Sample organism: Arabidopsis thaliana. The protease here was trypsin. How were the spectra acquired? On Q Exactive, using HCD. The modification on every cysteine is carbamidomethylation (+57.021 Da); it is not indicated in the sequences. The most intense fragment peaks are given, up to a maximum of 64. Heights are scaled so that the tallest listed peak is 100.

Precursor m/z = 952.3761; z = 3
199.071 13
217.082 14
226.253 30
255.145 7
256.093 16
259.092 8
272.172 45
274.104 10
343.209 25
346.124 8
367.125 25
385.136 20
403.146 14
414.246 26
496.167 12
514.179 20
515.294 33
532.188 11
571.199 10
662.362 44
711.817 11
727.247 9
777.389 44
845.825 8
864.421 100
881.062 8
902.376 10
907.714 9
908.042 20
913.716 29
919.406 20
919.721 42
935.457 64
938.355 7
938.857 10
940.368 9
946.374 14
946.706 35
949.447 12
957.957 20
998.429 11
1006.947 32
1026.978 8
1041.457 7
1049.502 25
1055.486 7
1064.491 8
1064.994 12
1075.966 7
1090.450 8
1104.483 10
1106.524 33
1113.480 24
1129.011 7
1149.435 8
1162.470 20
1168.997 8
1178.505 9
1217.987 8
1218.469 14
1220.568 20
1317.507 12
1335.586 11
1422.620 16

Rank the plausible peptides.
#1 EGSEEGSS[Phospho]PRAS[Phospho]VSDNGNASDFTAAPR | 95%

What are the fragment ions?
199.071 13 int SE-H2O
217.082 14 int SE
226.253 30 ?
255.145 7 y2-NH3
256.093 16 b3-H2O
259.092 8 int EE
272.172 45 y2
274.104 10 b3
343.209 25 y3
346.124 8 int SEE
367.125 25 ?
385.136 20 b4-H2O
403.146 14 b4
414.246 26 y4
496.167 12 ?
514.179 20 b5-H2O
515.294 33 y5
532.188 11 b5
571.199 10 b6-H2O
662.362 44 y6
711.817 11 y14 2+
727.247 9 ?
777.389 44 y7
845.825 8 ?
864.421 100 y8
881.062 8 ?
902.376 10 ?
907.714 9 ?
908.042 20 ?
913.716 29 ?
919.406 20 ?
919.721 42 parent-H3PO4 3+
935.457 64 y9
938.355 7 ?
938.857 10 ?
940.368 9 ?
946.374 14 parent-H2O 3+
946.706 35 parent-NH3 3+
949.447 12 ?
957.957 20 y19-H3PO4 2+
998.429 11 ?
1006.947 32 y19 2+
1026.978 8 ?
1041.457 7 y20-H3PO4 2+
1049.502 25 y10
1055.486 7 ?
1064.491 8 ?
1064.994 12 ?
1075.966 7 ?
1090.450 8 y20 2+
1104.483 10 ?
1106.524 33 y11
1113.480 24 y22-H3PO4 2+
1129.011 7 ?
1149.435 8 ?
1162.470 20 y22 2+
1168.997 8 ?
1178.505 9 ?
1217.987 8 y23-H2O 2+
1218.469 14 y23-NH3 2+
1220.568 20 y12
1317.507 12 ?
1335.586 11 y13
1422.620 16 y14